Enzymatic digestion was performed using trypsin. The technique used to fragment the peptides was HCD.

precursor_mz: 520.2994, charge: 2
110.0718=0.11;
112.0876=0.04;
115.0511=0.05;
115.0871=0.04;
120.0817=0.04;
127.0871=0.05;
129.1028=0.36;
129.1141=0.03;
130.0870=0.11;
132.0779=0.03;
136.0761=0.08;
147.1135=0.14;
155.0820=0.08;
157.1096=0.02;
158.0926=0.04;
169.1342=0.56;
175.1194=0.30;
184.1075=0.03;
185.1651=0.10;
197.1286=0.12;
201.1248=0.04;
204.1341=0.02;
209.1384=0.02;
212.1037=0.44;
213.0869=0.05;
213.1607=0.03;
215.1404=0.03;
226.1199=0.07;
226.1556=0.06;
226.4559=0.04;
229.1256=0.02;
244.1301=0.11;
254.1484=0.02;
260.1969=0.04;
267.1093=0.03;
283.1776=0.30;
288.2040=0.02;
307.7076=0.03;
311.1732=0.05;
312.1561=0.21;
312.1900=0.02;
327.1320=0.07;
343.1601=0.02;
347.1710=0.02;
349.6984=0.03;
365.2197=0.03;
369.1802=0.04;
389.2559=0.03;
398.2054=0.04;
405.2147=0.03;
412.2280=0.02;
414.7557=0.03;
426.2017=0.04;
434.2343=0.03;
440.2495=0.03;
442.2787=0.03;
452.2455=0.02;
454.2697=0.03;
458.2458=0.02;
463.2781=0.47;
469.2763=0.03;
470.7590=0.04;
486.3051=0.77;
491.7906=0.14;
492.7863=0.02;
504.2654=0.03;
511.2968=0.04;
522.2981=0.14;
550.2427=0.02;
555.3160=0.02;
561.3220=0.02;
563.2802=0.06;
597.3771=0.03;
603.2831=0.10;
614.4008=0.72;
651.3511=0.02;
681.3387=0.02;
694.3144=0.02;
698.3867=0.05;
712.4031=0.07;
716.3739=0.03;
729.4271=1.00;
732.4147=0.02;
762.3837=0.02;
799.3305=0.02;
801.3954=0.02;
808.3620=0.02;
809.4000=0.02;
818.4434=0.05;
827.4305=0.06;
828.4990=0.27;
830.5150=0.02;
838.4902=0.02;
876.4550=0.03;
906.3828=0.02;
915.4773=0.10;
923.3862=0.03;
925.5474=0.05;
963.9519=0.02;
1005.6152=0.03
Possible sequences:
1. GGPVDKPTLR (0.70)
2. GGPVDKPTIR (0.30)
These differ only by I and L, which have the same mass.
Fragment ions under the best match: imm. R-NH3 112.0876, b2 115.0511, GP-CO internal 127.0871, imm. R 129.1141, GP internal 155.0820, y1-H2O 157.1096, y1-NH3 158.0926, PV-CO internal 169.1342, y1 175.1194, a3 184.1075, PV internal 197.1286, b3 212.1037, TL internal 215.1404, KP internal 226.1556, DK internal 244.1301, a4 283.1776, y2 288.2040, y5(2+) 307.7076, b4 311.1732, PVD internal 312.1561, y6(2+) 365.2197, GPVD internal 369.1802, y3 389.2559, a5 398.2054, y7(2+) 414.7557, b5 426.2017, PVDK internal 440.2495, y8-H2O(2+) 454.2697, y8(2+) 463.2781, y4-NH3 469.2763, y4 486.3051, y9(2+) 491.7906, precursor-H2O(2+) 511.2968, y5-NH3 597.3771, y5 614.4008, b7 651.3511, y6-NH3 712.4031, y6 729.4271, y7 828.4990, y8 925.5474